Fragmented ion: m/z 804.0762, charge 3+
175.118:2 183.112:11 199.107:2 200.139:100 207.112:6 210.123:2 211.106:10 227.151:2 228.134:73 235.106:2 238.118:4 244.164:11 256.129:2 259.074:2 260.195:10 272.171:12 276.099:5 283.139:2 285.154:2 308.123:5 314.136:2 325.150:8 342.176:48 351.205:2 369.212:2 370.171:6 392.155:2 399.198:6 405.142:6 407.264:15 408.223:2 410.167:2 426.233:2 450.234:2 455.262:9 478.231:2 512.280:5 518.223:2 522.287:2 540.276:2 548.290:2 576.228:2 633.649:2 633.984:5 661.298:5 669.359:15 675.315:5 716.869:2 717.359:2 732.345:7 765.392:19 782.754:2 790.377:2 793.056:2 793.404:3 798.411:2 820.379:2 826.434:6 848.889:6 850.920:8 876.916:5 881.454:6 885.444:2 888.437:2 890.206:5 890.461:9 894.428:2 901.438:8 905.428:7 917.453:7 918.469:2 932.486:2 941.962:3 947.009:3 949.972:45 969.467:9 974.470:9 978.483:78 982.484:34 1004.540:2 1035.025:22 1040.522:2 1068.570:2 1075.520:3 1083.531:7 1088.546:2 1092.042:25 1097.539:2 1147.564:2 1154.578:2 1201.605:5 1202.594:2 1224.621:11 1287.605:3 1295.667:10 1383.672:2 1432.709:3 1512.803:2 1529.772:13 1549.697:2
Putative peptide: NINLGPTGNPHAK(gg)PTDFDFLK
Confidence in the match: near certain, 99%
Chemical formula: C108H164N30O33; Calculated monoisotopic mass: 2409.2077 Da; Explained intensity: 74%; Order not shown by the fragments: N1-I2, G8-N9, T15-D16, L20-K21
Assignments: 199.11 int. PT, 200.14 a2, 210.12 b2-H2O, 211.11 b2-NH3, 228.13 b2, 238.12 int. GPT-H2O, 256.13 int. GPT, 260.20 y2, 285.15 int. NLG, 314.14 int. PTD, 325.15 b3-NH3, 342.18 b3, 369.21 int. LGPT, 370.17 int. PTGN, 407.26 y3, 410.17 int. FDF, 455.26 b4, 512.28 b5, 522.29 y4, 548.29 int. PHAK(gg), 576.23 int. PTDFD, 669.36 y5, 716.87 y11^2, 765.39 y12^2, 798.41 p-NH3^3, 850.92 y14^2, 881.45 b9, 885.44 y7, 901.44 y15^2, 949.97 y16^2, 969.47 y17-H2O^2, 978.48 b10, 982.48 y8, 1035.03 y18^2, 1083.53 y19-NH3^2, 1092.04 y19^2, 1097.54 b11-H2O, 1224.62 y9, 1295.67 y10, 1432.71 y11, 1529.77 y12

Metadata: Derived from Mus musculus. Recorded for this sample: material: macrophages; treatment: lipopolysaccharide; extract: K-ε-GG ubiquitin remnant peptide enrichment. Digestion of the proteins employed trypsin. Mass spectrometer: Q Exactive. Fragmentation method: HCD.